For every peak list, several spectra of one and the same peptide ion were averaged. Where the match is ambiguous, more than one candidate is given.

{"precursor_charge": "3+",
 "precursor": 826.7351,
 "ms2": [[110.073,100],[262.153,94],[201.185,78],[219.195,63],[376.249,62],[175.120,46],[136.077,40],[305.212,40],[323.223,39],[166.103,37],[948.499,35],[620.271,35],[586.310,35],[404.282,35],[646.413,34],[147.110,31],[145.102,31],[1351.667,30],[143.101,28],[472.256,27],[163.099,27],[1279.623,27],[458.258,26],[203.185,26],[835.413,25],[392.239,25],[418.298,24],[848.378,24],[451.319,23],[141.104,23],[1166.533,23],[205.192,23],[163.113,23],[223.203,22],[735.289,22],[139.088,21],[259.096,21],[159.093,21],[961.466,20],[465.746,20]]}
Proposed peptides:
#1 (+304.21)-VLEHC(+57.02)IDC(+57.02)SVLLDGDADSR	0.99
Modified residues: an iTRAQ 8-plex tag on the N-terminus, carbamidomethylation on C5 and carbamidomethylation on C8; Molecular formula: C95[13C]7H168N29[15N]O37S2; Share of listed intensity explained: 39%; Taxon: Escherichia coli; Stretches of unproven order: L2-E3, I6-D7, C8-V10, G14-D17
Fragment assignments:
m/z 110.07: imm. H
m/z 175.12: y1+
m/z 262.15: y2+
m/z 305.21: intact tag
m/z 392.24: b4++
m/z 404.28: b1+
m/z 472.26: b5++
m/z 586.31: b7++
m/z 620.27: y6+
m/z 646.41: b3+
m/z 735.29: y7+
m/z 848.38: y8+
m/z 961.47: y9+

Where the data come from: Organism of origin: Escherichia coli. Fragment ions were generated by HCD.